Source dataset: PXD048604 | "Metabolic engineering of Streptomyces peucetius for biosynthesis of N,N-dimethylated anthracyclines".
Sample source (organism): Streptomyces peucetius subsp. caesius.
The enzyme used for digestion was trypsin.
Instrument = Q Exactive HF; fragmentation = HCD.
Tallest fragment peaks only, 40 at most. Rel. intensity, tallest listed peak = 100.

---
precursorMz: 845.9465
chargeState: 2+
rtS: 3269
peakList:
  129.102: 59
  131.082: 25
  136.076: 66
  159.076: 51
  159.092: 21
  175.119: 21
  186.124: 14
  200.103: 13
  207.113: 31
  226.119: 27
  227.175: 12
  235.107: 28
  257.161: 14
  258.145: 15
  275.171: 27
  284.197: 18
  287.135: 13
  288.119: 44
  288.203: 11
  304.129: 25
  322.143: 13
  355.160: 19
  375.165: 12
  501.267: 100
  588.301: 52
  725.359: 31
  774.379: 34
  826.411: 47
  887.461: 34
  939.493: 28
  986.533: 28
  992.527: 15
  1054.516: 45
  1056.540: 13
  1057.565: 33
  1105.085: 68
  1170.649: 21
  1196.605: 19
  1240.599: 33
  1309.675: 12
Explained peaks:
y1-H2O 129.102
internal AS-CO 131.082
imm. Y 136.076
internal AS 159.076
imm. W 159.092
internal AQ 200.103
a2 207.113
b2 235.107
y2-H2O 257.161
y2-NH3 258.145
y2 275.171
internal LAV 284.197
internal SAQ 287.135
b3-H2O 304.129
b3 322.143
internal PEQ 355.160
b4-H2O 375.165
y4 501.267
y5 588.301
y6 774.379
y7 887.461
y8 986.533
y9 1057.565
y10 1170.649
Interpretation: YASAQLAVLWSPEQK
Estimated probability: 99%
Modifications: none
Formula: C78H119N19O23
Intensity explained: 63%
Bond coverage: 10 of 14
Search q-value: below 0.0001
Neutral mass: 1689.878 Da